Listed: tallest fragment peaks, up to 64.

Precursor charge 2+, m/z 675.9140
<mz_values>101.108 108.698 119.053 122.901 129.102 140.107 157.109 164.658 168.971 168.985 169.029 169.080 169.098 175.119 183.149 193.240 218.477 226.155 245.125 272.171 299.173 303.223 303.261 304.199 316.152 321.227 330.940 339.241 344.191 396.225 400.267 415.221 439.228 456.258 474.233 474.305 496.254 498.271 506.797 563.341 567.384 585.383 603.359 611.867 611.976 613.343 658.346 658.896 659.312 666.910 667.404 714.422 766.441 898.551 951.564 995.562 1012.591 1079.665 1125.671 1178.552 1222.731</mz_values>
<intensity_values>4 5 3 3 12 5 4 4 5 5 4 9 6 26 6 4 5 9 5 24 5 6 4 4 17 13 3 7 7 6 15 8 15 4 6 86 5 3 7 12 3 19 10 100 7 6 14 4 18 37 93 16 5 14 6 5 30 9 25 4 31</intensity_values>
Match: KPLNK[Propionyl]EGKKPR [0.90]
Error: -0.6 ppm
Share of listed intensity explained: 63%
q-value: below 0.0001
Protein match: Small ribosomal subunit protein eS6 (RPS6, P62753)
Measured neutral mass: 1349.813 Da
Residues whose order the peaks leave open: G7-K8
Fragment annotation: y1+ (175.12); y2+ (272.17); y3+ (400.27); y5+ (585.38); y6+ (714.42); y7+ (898.55); y8+ (1012.59); y8++ (506.80); y9+ (1125.67); y9++ (563.34); y10+ (1222.73); y10++ (611.87); b2+ (226.16); b3+ (339.24); b6+ (766.44); b8+ (951.56); b9+ (1079.67); y1-H2O+ (157.11); y8-NH3+ (995.56); y10-NH3++ (603.36); b3-H2O+ (321.23); a1+ (101.11); p-H2O++ (666.91); p-NH3++ (667.40); int NK[Propionyl] (299.17)

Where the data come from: Organism: Homo sapiens. Conditions of this sample: strain: U2OS; material: cells (histone gel bands from total extract). Proteolytic enzyme: trypsin. Data were collected with HCD fragmentation on Q Exactive HF.